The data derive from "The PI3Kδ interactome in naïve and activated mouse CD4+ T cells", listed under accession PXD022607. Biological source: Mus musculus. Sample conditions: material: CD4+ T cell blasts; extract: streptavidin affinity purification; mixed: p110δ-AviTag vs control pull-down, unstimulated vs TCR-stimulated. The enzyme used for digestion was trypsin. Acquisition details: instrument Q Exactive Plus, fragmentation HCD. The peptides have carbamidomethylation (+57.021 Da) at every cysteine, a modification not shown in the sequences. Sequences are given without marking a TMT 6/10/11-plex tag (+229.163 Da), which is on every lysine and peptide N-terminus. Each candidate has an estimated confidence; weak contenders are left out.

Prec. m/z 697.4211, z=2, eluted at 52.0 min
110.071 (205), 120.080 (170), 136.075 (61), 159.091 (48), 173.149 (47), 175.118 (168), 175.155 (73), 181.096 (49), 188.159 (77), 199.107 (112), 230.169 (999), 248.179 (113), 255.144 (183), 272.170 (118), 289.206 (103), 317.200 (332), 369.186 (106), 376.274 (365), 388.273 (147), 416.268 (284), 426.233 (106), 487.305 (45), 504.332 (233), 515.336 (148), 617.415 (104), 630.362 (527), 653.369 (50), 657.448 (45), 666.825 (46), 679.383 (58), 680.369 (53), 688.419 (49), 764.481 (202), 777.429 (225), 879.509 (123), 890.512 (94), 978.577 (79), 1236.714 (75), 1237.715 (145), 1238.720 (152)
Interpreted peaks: whole tag 230.169 | b4 630.362 | y1 376.274 | b1 317.200 | b2 416.268 | y2 504.332 | b5 777.429 | y4 764.481 | imm(F) 120.080 | b3 515.336 | a2 388.273 | y5 879.509 | y3 617.415 | a1 289.206 | b6 890.512 | y6 978.577 | precursor-H2O++ 688.419 | y2-NH3 487.305
Ranking:
1. SVVDFIQK	almost certain, 99%
PTMs: only the fixed ones
Formula: C59[13C]8H110N12[15N]2O17
Theoretical neutral mass: 1392.8382 Da
Error: -7.6 ppm
Species: Mus musculus
Neutral mass: 1392.828 Da